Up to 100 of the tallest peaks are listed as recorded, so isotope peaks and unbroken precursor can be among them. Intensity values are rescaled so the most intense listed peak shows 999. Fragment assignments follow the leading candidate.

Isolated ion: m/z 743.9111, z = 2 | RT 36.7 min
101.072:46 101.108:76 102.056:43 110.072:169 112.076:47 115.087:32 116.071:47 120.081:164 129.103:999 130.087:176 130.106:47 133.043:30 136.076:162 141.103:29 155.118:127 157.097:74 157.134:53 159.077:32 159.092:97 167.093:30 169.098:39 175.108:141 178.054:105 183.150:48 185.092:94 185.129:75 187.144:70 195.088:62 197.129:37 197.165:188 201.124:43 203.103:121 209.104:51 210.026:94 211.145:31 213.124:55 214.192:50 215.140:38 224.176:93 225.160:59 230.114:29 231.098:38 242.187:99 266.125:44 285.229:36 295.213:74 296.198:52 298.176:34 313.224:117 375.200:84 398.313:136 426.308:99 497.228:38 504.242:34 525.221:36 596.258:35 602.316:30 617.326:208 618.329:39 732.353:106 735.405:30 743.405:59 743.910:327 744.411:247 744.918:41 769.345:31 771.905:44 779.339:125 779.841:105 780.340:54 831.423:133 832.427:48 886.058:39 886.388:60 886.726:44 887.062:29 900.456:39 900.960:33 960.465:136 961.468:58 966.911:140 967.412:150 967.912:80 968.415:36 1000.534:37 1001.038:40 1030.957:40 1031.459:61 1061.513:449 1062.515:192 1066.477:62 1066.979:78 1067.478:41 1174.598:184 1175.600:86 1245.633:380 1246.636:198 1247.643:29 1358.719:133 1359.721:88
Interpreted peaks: [(375.200, "y3+ +RAE"), (504.242, "y4+ +E"), (617.326, "y5+ +L"), (732.353, "y6+ +D"), (831.423, "y7+ +V"), (960.465, "y8+ +E"), (1061.513, "y9+ +T"), (1174.598, "y10+ +I"), (1245.633, "y11+ +A"), (1358.719, "y12+ +L"), (242.187, "b2+ +KL"), (313.224, "b3+ +A"), (426.308, "b4+ +I"), (224.176, "b2-H2O+"), (225.160, "b2-NH3+"), (295.213, "b3-H2O+"), (296.198, "b3-NH3+"), (101.108, "a1+"), (214.192, "a2+"), (285.229, "a3+"), (398.313, "a4+"), (743.910, "parent++"), (102.056, "imm E"), (618.329, "y5+ iso1"), (744.411, "parent++ iso1"), (744.918, "parent++ iso2"), (832.427, "y7+ iso1"), (961.468, "y8+ iso1"), (1062.515, "y9+ iso1"), (1175.600, "y10+ iso1"), (1246.636, "y11+ iso1"), (1247.643, "y11+ iso2"), (1359.721, "y12+ iso1")]
Putative peptide: KLAITEVDLERAE
Chance of being right: 99%
Modified residues: none; Elemental formula: C64H111N17O23; Error: +2.5 ppm; Intensity explained: 43%; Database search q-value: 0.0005

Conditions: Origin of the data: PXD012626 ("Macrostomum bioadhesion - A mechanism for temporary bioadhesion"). The sample material stems from Macrostomum lignano. Footprint, tail tissue or PNA pull-down proteins reduced (DTT), alkylated (iodoacetamide), digested with trypsin, chymotrypsin, V8, LysC or LysN, ZipTip C18 cleanup; nano-HPLC C18 column coupled to Q Exactive. Conditions of this sample: strain: DV1; material: tail tissue; extract: deglycosylated. Digestion: Lys-N. These are HCD spectra acquired on Q Exactive.